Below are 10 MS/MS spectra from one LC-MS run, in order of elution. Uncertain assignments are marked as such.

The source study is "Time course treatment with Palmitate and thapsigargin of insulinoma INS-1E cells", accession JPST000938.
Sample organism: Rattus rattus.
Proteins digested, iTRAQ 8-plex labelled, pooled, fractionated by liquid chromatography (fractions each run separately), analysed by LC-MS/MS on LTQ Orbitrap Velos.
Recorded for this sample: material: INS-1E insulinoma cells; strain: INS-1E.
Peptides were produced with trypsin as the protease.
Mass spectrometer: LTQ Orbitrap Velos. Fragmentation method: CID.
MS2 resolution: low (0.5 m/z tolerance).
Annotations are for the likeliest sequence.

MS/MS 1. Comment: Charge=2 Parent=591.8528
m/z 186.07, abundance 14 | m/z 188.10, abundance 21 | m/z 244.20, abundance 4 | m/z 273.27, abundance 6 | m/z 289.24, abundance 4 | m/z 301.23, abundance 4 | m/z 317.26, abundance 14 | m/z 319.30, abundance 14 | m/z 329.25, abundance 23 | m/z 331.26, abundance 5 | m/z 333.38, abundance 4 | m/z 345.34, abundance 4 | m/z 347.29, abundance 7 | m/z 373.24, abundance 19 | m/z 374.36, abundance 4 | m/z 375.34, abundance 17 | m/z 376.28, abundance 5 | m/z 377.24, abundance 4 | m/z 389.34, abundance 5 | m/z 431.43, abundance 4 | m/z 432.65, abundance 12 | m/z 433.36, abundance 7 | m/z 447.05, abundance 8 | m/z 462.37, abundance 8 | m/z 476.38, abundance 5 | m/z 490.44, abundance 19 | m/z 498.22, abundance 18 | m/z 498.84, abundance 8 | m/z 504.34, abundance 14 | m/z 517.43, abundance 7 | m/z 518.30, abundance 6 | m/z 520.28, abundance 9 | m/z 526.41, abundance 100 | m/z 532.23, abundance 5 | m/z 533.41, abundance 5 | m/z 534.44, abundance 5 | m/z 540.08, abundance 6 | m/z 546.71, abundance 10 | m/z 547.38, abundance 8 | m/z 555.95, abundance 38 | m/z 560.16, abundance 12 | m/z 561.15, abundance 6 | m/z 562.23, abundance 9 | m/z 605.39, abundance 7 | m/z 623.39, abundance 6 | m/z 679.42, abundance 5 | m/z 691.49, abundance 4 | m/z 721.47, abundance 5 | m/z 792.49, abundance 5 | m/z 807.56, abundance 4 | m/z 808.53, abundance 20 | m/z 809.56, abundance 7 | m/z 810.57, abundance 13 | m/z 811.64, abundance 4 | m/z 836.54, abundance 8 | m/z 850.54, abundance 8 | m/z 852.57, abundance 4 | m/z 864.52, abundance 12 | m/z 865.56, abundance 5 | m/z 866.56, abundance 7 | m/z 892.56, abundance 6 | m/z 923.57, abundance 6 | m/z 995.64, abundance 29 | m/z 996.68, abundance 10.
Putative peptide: no reliable match
Observed mass: 1181.691 Da

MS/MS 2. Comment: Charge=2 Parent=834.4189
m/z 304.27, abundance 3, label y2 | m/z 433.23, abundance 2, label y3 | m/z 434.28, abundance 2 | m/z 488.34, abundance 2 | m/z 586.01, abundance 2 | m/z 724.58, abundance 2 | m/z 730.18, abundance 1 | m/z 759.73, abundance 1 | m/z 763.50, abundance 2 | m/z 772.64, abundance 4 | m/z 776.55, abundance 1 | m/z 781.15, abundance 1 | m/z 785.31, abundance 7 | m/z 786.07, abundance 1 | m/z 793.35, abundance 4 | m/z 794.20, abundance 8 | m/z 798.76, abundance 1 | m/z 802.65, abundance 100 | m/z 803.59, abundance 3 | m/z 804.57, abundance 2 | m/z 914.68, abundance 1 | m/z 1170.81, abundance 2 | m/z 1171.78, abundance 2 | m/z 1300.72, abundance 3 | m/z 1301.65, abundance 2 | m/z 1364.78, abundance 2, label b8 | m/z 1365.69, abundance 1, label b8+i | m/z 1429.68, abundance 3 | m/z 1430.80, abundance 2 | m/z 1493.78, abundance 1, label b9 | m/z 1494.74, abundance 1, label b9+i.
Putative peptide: (+304.21)-EM(+15.99)QLRQEEER
P(correct): 0.80
Observed mass: 1666.823 Da

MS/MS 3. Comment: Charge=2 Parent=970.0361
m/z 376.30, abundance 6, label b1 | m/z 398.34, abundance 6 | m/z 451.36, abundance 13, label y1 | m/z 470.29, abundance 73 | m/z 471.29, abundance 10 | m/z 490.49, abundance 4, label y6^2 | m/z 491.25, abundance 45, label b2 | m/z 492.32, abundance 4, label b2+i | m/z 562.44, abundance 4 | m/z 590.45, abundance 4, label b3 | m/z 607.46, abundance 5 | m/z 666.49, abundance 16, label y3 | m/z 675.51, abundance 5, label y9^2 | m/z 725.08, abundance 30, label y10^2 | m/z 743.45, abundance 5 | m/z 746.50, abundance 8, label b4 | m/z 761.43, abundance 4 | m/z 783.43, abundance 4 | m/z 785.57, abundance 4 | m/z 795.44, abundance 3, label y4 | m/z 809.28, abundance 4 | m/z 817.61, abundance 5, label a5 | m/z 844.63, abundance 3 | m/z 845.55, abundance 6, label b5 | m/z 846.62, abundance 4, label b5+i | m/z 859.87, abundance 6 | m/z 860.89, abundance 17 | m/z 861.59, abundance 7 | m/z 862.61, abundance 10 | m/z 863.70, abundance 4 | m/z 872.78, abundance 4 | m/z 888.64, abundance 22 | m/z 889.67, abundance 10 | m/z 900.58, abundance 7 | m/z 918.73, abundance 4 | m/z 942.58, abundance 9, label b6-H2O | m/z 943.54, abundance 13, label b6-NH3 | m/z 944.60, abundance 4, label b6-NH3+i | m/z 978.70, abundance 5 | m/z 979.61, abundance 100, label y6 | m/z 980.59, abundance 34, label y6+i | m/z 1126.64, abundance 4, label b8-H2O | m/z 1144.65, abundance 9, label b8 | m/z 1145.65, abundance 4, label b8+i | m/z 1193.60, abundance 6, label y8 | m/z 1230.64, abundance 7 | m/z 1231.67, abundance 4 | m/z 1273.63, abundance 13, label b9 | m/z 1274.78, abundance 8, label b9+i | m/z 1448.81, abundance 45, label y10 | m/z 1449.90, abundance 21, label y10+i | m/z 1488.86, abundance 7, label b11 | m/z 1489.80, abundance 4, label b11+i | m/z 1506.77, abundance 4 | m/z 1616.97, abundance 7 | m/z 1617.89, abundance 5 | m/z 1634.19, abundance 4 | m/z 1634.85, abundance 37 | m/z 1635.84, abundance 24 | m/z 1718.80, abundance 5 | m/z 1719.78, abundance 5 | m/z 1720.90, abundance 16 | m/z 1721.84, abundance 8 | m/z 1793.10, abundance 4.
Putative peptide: (+304.21)-ADVRVDPSESQK(+304.21)
P(correct): 0.99
Intensity explained: 55%; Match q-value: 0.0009; From protein: Ectonucleotide pyrophosphatase/phosphodiesterase family member 3 (Enpp3, P97675); Observed mass: 1938.058 Da; Order not shown by the fragments: P7-S8, S10-Q11

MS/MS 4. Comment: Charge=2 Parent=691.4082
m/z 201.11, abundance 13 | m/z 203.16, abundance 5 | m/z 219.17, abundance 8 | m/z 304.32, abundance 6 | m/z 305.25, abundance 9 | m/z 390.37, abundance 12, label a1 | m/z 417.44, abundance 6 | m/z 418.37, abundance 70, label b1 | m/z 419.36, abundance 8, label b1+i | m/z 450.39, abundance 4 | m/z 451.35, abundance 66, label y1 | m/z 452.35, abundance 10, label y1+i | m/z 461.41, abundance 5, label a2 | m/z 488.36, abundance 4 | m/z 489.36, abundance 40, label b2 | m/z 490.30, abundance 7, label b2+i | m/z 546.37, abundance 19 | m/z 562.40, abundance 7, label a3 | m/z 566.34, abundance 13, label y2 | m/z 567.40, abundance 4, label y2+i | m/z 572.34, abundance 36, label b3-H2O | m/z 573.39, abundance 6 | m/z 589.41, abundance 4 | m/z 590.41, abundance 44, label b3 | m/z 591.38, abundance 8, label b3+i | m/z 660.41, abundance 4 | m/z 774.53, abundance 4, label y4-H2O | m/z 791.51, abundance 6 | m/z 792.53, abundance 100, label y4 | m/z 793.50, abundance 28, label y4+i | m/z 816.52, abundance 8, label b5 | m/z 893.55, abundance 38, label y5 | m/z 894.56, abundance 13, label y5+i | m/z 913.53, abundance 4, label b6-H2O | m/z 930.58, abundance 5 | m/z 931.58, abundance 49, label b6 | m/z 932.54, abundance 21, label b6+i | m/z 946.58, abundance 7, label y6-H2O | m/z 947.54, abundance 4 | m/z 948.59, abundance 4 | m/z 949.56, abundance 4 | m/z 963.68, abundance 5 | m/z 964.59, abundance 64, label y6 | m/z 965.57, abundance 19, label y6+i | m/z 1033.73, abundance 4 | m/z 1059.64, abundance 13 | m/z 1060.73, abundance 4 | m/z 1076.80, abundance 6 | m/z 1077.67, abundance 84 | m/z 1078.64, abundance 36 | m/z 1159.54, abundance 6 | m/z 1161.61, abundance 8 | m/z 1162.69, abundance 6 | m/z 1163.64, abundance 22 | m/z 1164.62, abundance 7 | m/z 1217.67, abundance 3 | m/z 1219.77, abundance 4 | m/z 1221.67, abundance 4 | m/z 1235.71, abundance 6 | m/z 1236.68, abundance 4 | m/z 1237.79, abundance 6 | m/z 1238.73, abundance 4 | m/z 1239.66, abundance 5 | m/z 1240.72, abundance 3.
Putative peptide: (+304.21)-LATPEDK(+304.21)
P(correct): 0.85
Intensity explained: 66%; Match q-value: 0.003; Observed mass: 1380.802 Da; Order not shown by the fragments: P4-E5

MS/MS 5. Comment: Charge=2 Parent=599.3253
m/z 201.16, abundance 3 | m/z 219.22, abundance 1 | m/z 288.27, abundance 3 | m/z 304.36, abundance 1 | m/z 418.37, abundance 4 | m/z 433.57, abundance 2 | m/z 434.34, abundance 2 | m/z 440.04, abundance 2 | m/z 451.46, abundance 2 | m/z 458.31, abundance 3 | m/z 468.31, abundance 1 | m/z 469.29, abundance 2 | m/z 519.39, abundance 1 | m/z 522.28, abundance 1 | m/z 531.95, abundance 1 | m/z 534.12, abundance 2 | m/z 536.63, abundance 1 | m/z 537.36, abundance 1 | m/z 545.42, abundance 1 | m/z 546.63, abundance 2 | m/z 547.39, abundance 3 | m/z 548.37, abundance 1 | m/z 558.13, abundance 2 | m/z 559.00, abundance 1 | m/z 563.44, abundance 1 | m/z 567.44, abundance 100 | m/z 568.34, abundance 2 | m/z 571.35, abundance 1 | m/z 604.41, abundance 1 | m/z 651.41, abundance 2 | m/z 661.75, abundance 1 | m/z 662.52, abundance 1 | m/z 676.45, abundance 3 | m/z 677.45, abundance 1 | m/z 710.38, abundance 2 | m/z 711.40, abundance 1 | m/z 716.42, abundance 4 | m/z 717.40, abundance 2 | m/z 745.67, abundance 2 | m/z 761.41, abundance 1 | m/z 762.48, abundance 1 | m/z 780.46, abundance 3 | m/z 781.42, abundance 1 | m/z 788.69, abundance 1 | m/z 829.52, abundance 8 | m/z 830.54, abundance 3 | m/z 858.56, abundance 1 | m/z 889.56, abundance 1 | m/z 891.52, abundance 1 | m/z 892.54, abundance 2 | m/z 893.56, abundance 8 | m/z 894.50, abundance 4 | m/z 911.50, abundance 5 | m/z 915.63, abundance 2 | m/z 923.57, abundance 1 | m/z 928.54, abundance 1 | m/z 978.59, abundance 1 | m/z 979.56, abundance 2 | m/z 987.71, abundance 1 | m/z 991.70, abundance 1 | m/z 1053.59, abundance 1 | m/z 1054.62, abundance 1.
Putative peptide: no confident match
Observed mass: 1196.636 Da

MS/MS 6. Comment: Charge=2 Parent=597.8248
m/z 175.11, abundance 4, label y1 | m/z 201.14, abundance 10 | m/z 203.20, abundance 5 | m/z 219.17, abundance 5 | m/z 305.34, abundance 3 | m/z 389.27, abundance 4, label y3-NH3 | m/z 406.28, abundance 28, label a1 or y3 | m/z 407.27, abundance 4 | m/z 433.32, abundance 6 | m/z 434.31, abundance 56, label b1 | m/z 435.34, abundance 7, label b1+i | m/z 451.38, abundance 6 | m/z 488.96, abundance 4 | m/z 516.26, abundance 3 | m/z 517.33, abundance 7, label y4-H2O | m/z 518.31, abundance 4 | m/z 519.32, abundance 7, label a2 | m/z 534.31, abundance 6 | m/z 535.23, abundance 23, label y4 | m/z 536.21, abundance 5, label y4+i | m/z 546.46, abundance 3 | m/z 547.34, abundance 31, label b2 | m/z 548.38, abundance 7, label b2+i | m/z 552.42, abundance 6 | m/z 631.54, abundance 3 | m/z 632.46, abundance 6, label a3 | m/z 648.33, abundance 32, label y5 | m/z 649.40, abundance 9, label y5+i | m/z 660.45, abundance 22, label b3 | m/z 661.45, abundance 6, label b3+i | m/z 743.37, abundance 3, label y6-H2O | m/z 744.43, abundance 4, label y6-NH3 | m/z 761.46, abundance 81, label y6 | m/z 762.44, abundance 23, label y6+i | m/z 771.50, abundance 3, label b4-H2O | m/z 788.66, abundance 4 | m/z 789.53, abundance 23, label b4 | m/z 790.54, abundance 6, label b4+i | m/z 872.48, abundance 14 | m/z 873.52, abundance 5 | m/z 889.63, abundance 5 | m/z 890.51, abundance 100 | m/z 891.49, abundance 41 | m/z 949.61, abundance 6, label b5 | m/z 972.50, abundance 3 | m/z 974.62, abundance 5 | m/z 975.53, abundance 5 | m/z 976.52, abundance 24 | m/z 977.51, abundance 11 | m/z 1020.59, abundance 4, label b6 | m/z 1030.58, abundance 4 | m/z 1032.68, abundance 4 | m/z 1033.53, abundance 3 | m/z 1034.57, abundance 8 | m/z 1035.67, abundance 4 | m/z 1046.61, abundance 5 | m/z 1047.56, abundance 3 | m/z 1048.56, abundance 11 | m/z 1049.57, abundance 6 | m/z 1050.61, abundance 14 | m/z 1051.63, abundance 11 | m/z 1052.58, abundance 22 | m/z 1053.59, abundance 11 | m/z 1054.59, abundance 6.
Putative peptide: (+304.21)-ELIEC(+57.02)AR
P(correct): 0.90
Intensity explained: 51%; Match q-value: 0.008; Observed mass: 1193.635 Da; Order not shown by the fragments: none

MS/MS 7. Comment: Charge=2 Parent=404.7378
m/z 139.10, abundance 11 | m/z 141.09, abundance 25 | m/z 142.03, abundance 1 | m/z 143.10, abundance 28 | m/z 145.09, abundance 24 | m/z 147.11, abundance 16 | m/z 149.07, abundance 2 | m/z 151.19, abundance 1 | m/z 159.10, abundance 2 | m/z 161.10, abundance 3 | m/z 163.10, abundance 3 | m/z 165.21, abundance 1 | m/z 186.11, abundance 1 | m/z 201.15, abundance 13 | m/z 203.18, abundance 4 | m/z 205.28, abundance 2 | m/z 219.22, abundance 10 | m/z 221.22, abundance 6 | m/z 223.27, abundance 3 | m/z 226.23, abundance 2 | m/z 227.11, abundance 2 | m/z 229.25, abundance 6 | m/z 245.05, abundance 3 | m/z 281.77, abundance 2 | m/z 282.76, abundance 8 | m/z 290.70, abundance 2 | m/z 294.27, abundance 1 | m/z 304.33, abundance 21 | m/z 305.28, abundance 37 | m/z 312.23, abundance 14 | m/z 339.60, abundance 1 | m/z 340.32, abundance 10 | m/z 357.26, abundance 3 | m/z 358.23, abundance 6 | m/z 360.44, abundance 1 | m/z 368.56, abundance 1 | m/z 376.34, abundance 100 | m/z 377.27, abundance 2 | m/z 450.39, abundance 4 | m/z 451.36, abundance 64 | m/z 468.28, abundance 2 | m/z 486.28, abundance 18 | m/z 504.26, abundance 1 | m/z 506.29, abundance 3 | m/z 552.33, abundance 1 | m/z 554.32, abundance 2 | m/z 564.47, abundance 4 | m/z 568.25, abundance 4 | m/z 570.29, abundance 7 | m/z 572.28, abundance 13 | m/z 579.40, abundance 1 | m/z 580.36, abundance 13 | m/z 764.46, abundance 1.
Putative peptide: no confident match
Observed mass: 807.461 Da

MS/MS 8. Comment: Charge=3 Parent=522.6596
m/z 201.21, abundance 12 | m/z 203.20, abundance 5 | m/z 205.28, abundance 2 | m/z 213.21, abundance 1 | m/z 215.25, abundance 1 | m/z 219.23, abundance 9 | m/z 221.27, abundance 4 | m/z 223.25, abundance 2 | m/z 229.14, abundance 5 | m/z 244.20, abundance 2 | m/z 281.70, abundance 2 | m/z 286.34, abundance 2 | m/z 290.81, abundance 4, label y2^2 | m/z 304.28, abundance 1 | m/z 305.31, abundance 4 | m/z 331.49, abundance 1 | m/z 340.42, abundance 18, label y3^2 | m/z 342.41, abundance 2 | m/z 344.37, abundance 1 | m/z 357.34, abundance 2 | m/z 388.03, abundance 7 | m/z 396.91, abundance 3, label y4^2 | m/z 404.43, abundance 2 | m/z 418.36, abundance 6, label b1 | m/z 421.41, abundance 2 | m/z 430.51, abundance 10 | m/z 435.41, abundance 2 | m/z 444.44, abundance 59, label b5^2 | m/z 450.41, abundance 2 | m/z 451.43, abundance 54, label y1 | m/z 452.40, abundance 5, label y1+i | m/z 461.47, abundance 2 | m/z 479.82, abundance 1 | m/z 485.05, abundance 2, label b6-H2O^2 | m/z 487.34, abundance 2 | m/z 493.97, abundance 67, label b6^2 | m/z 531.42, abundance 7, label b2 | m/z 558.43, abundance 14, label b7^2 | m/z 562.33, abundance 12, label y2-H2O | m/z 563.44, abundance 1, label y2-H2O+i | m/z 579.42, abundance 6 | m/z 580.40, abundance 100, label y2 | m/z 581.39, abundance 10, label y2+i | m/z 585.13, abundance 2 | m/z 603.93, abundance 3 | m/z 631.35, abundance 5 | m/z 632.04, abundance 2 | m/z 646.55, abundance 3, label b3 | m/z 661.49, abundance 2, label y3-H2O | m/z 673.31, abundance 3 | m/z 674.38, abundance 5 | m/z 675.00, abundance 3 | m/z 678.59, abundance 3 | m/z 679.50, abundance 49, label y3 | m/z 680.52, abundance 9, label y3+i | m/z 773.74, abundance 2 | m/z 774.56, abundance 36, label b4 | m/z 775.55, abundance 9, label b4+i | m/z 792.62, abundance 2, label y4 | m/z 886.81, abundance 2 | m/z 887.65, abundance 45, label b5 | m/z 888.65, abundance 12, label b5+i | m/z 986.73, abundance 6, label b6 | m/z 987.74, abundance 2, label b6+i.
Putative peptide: (+304.21)-LLDQIVEK(+304.21)
P(correct): 0.95
Intensity explained: 81%; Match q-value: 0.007; From protein: Far upstream element-binding protein 1 (Fubp1, Q32PX7); Observed mass: 1564.957 Da; Order not shown by the fragments: none

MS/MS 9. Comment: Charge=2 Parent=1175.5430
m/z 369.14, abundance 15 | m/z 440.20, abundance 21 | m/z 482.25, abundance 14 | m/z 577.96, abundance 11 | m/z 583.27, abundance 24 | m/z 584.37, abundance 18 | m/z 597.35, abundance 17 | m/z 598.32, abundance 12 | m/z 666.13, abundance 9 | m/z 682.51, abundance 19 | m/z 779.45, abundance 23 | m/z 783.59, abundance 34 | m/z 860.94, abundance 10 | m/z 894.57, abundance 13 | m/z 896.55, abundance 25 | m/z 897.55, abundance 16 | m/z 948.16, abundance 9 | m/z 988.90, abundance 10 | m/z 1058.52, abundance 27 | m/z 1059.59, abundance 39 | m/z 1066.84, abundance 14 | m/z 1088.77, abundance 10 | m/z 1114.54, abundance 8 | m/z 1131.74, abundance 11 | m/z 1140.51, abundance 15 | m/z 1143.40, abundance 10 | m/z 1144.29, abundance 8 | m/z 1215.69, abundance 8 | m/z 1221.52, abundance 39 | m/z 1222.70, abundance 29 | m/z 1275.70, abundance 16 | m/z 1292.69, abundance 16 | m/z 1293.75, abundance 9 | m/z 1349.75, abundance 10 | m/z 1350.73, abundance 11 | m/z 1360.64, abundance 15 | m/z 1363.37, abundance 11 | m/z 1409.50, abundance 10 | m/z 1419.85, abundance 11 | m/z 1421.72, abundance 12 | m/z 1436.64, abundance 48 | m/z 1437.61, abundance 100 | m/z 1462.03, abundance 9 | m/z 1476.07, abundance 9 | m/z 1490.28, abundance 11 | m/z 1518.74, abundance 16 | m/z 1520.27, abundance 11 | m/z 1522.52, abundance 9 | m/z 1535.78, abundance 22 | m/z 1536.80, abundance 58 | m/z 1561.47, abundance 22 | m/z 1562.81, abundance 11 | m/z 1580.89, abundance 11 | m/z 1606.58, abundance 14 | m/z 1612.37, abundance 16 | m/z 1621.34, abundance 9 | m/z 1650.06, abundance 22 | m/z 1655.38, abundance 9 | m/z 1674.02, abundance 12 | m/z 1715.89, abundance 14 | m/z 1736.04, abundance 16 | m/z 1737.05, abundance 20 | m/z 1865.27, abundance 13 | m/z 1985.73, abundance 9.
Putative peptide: unknown
Observed mass: 2349.071 Da

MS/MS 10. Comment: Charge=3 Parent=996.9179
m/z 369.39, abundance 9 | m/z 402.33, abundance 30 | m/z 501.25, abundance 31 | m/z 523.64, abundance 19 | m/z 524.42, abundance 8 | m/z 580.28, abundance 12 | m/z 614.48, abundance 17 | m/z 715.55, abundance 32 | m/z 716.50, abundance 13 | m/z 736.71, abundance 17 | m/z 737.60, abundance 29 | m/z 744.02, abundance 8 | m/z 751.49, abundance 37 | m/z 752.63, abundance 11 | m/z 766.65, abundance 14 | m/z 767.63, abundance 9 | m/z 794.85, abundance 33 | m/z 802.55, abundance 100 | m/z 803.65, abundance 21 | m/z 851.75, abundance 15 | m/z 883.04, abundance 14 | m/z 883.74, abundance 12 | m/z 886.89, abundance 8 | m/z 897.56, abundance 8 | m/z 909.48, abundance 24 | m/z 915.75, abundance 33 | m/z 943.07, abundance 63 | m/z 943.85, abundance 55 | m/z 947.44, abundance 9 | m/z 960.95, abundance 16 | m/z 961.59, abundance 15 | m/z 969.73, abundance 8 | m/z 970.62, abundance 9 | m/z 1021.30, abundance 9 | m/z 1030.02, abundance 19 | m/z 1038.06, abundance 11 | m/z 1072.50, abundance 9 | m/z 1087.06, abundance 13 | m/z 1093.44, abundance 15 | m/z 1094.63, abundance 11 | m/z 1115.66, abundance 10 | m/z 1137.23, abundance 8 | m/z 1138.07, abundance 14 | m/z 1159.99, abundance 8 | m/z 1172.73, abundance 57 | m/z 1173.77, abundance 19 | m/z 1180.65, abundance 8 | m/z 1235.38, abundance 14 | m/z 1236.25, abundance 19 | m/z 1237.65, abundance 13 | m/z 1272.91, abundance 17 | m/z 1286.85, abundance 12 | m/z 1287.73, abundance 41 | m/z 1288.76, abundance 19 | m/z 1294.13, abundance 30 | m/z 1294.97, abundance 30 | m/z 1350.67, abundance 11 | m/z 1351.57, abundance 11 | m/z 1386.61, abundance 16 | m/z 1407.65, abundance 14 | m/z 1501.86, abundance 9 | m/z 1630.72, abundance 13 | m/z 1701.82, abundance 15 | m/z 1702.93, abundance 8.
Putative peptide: unknown
Observed mass: 2987.732 Da